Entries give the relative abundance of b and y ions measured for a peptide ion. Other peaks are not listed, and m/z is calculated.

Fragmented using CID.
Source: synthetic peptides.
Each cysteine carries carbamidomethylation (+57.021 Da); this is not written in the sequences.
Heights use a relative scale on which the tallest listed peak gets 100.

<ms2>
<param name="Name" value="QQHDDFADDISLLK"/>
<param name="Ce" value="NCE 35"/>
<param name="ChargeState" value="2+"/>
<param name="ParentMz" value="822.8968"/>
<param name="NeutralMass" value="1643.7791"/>
<mzs>257.124 260.197 373.281 394.183 402.229 437.748 460.313 509.210 511.282 536.702 568.795 573.397 593.244 624.237 626.309 636.760 688.424 693.302 694.838 771.306 803.451 842.343 874.488 957.370 1021.556 1072.397 1136.583 1185.481 1251.610 1272.513 1385.597 1388.669 1498.681 1516.728</mzs>
<intensities>0.69 5.53 4.23 3.18 0.53 0.44 15.52 2.53 0.86 0.73 0.64 37.52 1.61 3.80 1.12 2.14 36.91 2.87 100.00 6.10 12.56 3.66 20.18 6.26 45.97 6.62 27.42 3.78 19.63 1.13 3.44 25.29 2.63 0.23</intensities>
<annotation>"b2" "y2" "y3" "b3" "y7^2" "y8^2" "y4" "b4" "y9^2" "b9^2" "y10^2" "y5" "b10^2" "b5" "y11^2" "b11^2" "y6" "b12^2" "y12^2" "b6" "y7" "b7" "y8" "b8" "y9" "b9" "y10" "b10" "y11" "b11" "b12" "y12" "b13" "y13"</annotation>
</ms2>

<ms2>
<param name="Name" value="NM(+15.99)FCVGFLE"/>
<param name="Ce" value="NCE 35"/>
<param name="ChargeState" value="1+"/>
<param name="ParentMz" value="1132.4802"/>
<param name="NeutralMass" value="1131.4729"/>
<mzs>409.154 465.234 564.303 569.185 668.253 724.333 725.275 871.402 872.343 985.427 1018.437</mzs>
<intensities>9.56 1.66 4.10 16.86 28.76 31.18 12.35 23.74 52.93 100.00 3.79</intensities>
<annotation>"b3" "y4" "y5" "b4" "b5" "y6" "b6" "y7" "b7" "b8" "y8"</annotation>
</ms2>

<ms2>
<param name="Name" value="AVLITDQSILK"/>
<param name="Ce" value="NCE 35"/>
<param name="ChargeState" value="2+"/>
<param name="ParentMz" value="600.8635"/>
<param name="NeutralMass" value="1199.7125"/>
<mzs>171.113 260.197 284.197 352.203 373.281 397.281 459.269 460.313 498.329 515.811 565.345 588.372 613.356 703.398 741.414 804.446 828.446 917.530 941.530 1030.614 1054.614</mzs>
<intensities>2.40 23.41 41.58 11.83 19.29 30.57 4.99 14.18 17.37 75.68 8.58 8.78 3.52 29.71 9.52 100.00 12.24 57.71 21.88 37.52 22.17</intensities>
<annotation>"b2" "y2" "b3" "y6^2" "y3" "b4" "y8^2" "y4" "b5" "y9^2" "y10^2" "y5" "b6" "y6" "b7" "y7" "b8" "y8" "b9" "y9" "b10"</annotation>
</ms2>

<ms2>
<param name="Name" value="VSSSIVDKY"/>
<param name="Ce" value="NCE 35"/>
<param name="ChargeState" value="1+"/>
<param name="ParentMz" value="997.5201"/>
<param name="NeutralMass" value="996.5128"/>
<mzs>310.176 361.172 425.203 474.256 524.271 573.324 637.356 688.351 724.388 811.420 816.446 898.452</mzs>
<intensities>15.34 8.14 46.68 79.83 73.29 49.24 20.20 99.37 20.10 33.15 100.00 13.49</intensities>
<annotation>"y2" "b4" "y3" "b5" "y4" "b6" "y5" "b7" "y6" "y7" "b8" "y8"</annotation>
</ms2>

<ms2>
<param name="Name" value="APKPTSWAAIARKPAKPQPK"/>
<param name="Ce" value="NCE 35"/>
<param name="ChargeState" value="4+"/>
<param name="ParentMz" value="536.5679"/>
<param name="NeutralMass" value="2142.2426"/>
<mzs>169.097 223.475 235.142 244.166 248.150 255.825 297.192 298.524 299.190 372.224 374.237 383.235 384.706 394.245 411.931 417.572 420.224 435.610 447.282 459.289 469.277 495.293 512.285 516.300 521.316 525.333 558.998 560.851 582.325 584.009 591.349 597.372 616.360 617.393 634.035 652.912 659.058 668.409 688.430 689.901 691.409 738.428 765.462 768.404 781.470 824.986 839.441 875.510 886.520 893.557 910.478 924.036 950.549 1023.562 1036.610 1049.658 1094.599 1120.695 1250.700 1304.816</mzs>
<intensities>2.02 0.29 0.82 4.69 0.18 0.62 5.05 1.05 0.88 2.13 2.19 6.74 4.76 1.30 10.77 0.67 5.82 22.73 3.75 13.83 13.35 32.13 39.43 9.89 21.37 26.93 4.37 15.14 9.14 3.79 6.02 5.82 100.00 36.87 4.64 53.17 29.32 6.63 44.90 20.62 11.63 1.33 3.16 7.54 5.81 8.51 5.55 4.14 0.86 1.14 3.26 3.49 0.19 0.32 0.10 0.04 0.04 0.20 0.06 0.03</intensities>
<annotation>"b2" "y6^3" "y4^2" "y2" "b5^2" "y7^3" "b3" "y8^3" "y5^2" "y3" "y10^3" "y7^2" "b7^2" "b4" "y11^3" "b12^3" "b8^2" "y12^3" "y8^2" "y13^3" "y4" "b5" "b10^2" "b15^3" "y14^3" "y9^2" "b16^3" "y10^2" "b6" "y16^3" "b17^3" "y5" "y17^3" "y11^2" "b18^3" "y12^2" "y18^3" "y6" "y13^2" "b13^2" "y19^3" "b14^2" "y7" "b7" "y14^2" "y15^2" "b8" "y16^2" "b17^2" "y8" "b9" "y17^2" "b18^2" "b10" "y19^2" "y9" "b11" "y10" "b12" "y12"</annotation>
</ms2>

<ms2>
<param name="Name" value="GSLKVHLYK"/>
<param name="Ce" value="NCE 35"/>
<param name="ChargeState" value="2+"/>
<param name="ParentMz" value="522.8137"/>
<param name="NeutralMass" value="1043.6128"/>
<mzs>147.113 243.158 258.145 280.663 310.176 311.687 330.197 368.229 386.240 394.245 423.260 449.761 450.787 485.308 494.303 560.319 622.367 659.388 735.451 787.482 898.515 900.567</mzs>
<intensities>0.41 1.06 7.75 0.22 56.54 3.67 0.42 21.20 11.93 15.97 31.54 20.83 46.88 32.74 15.47 51.61 37.06 92.63 70.90 46.51 100.00 6.73</intensities>
<annotation>"y1" "b5^2" "b3" "y4^2" "y2" "b6^2" "y5^2" "b7^2" "b4" "y6^2" "y3" "b8^2" "y7^2" "b5" "y8^2" "y4" "b6" "y5" "b7" "y6" "b8" "y7"</annotation>
</ms2>

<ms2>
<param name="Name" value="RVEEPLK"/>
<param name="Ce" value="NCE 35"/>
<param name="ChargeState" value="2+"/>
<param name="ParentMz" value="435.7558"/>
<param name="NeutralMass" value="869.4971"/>
<mzs>147.113 256.177 257.635 260.197 306.161 308.171 357.250 357.705 362.703 385.219 486.292 514.262 611.315 615.335 714.403 724.399</mzs>
<intensities>17.29 3.04 3.91 3.85 3.38 1.74 55.27 27.59 3.51 27.34 14.67 82.96 10.58 2.27 7.15 100.00</intensities>
<annotation>"y1" "b2" "b4^2" "y2" "b5^2" "y5^2" "y3" "y6^2" "b6^2" "b3" "y4" "b4" "b5" "y5" "y6" "b6"</annotation>
</ms2>

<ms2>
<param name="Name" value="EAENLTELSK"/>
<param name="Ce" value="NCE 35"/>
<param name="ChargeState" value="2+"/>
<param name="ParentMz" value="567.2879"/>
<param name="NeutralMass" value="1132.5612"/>
<mzs>201.087 234.145 330.130 345.705 347.229 402.727 444.173 467.248 476.271 502.767 557.257 577.319 658.304 690.403 787.347 804.446 900.431 933.489 987.463 1004.526</mzs>
<intensities>1.79 17.47 1.40 0.04 19.52 1.01 1.20 7.01 34.57 1.17 8.23 100.00 2.30 20.13 4.57 19.75 2.87 10.86 4.76 0.34</intensities>
<annotation>"b2" "y2" "b3" "y6^2" "y3" "y7^2" "b4" "y8^2" "y4" "y9^2" "b5" "y5" "b6" "y6" "b7" "y7" "b8" "y8" "b9" "y9"</annotation>
</ms2>

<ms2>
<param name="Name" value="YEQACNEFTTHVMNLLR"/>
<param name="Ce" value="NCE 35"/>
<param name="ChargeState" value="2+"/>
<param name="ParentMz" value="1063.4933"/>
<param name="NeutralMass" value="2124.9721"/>
<mzs>401.287 421.172 492.209 492.276 515.330 542.800 616.334 646.370 652.240 691.278 740.812 745.439 766.282 806.332 817.893 853.411 863.353 882.498 895.325 917.440 919.895 983.545 1084.593 1143.441 1231.662 1244.489 1360.704 1381.548 1474.747 1480.616 1611.657 1634.778 1705.815 1725.700 1833.873 1838.784 1951.868</mzs>
<intensities>5.63 4.99 9.41 9.41 24.77 3.47 2.83 85.35 6.89 2.26 0.64 66.02 2.86 0.63 40.65 51.17 2.28 100.00 18.54 69.53 4.06 69.87 86.87 7.82 97.22 6.23 38.28 32.93 56.25 64.06 21.25 32.03 18.75 7.61 1.04 8.72 21.33</intensities>
<annotation>"y3" "b3" "b4" "y8^2" "y4" "y9^2" "y10^2" "y5" "b5" "b11^2" "b12^2" "y6" "b6" "b13^2" "y13^2" "y14^2" "b14^2" "y7" "b7" "y15^2" "b15^2" "y8" "y9" "b9" "y10" "b10" "y11" "b11" "y12" "b12" "b13" "y13" "y14" "b14" "y15" "b15" "b16"</annotation>
</ms2>

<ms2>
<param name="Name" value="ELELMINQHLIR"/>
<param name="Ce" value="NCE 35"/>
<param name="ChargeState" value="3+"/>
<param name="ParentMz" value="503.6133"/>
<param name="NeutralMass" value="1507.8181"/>
<mzs>175.119 201.147 243.134 269.677 288.203 333.706 372.177 390.727 401.287 447.269 485.261 512.790 538.346 569.332 611.318 633.853 666.405 667.860 690.395 729.385 780.448 843.428 893.532 971.487</mzs>
<intensities>0.71 1.46 4.74 0.49 1.70 1.50 6.57 38.06 0.90 100.00 14.22 62.06 1.59 15.72 0.66 16.71 0.47 0.32 0.23 0.72 2.14 0.75 1.56 0.04</intensities>
<annotation>"y1" "y3^2" "b2" "y4^2" "y2" "y5^2" "b3" "y6^2" "y3" "y7^2" "b4" "y8^2" "y4" "y9^2" "b10^2" "y10^2" "y5" "b11^2" "y11^2" "b6" "y6" "b7" "y7" "b8"</annotation>
</ms2>

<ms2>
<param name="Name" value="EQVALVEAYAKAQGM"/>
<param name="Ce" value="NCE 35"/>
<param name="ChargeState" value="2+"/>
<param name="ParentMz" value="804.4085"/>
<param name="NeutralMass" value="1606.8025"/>
<mzs>258.108 335.138 357.177 406.175 420.208 428.214 534.263 534.270 541.298 601.824 605.308 626.324 637.343 640.366 701.372 729.883 768.371 769.409 839.408 840.446 968.451 1003.509 1067.519 1074.547 1180.603 1202.642 1251.640 1273.679 1350.709 1401.737 1458.759 1478.767</mzs>
<intensities>1.97 6.09 4.08 10.40 0.22 3.27 44.17 44.17 14.00 6.67 41.36 1.29 13.20 27.32 100.00 22.29 48.51 25.51 31.05 33.08 61.91 32.62 38.43 48.75 11.04 18.82 10.71 28.42 4.64 4.69 0.75 0.11</intensities>
<annotation>"b2" "y3" "b3" "y4" "y8^2" "b4" "y10^2" "y5" "b5" "b11^2" "y6" "y12^2" "b12^2" "b6" "b13^2" "b14^2" "y7" "b7" "y8" "b8" "y9" "b9" "y10" "b10" "y11" "b11" "y12" "b12" "y13" "b13" "b14" "y14"</annotation>
</ms2>

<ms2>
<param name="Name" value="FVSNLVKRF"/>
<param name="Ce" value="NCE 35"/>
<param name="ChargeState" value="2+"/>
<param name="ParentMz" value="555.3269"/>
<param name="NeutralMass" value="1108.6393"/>
<mzs>166.086 247.144 275.179 322.187 331.721 334.176 388.742 432.259 448.219 450.282 472.787 481.793 549.351 561.303 660.372 662.435 776.478 788.466 863.510 944.568 962.578</mzs>
<intensities>2.46 15.48 0.05 19.14 1.75 4.47 6.66 100.00 3.63 23.67 45.39 78.47 30.64 4.25 5.00 15.21 12.95 1.34 76.90 2.97 1.91</intensities>
<annotation>"y1" "b2" "y4^2" "y2" "y5^2" "b3" "y6^2" "y7^2" "b4" "y3" "b8^2" "y8^2" "y4" "b5" "b6" "y5" "y6" "b7" "y7" "b8" "y8"</annotation>
</ms2>

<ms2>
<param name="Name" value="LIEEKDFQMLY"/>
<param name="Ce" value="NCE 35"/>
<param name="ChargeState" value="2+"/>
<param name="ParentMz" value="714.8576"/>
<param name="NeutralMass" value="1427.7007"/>
<mzs>227.175 295.165 307.181 356.218 426.206 438.229 485.261 537.252 554.264 567.779 601.774 613.356 624.321 658.316 701.333 728.383 816.360 875.451 944.455 1003.509 1073.497 1134.550 1202.540 1247.634 1315.624</mzs>
<intensities>4.13 10.28 0.03 3.84 7.15 0.23 7.66 0.57 10.75 68.26 7.62 8.51 100.00 1.11 1.21 2.77 1.08 8.69 4.18 26.56 4.60 40.55 15.43 6.25 0.19</intensities>
<annotation>"b2" "y2" "b5^2" "b3" "y3" "b7^2" "b4" "y8^2" "y4" "b9^2" "y9^2" "b5" "b10^2" "y10^2" "y5" "b6" "y6" "b7" "y7" "b8" "y8" "b9" "y9" "b10" "y10"</annotation>
</ms2>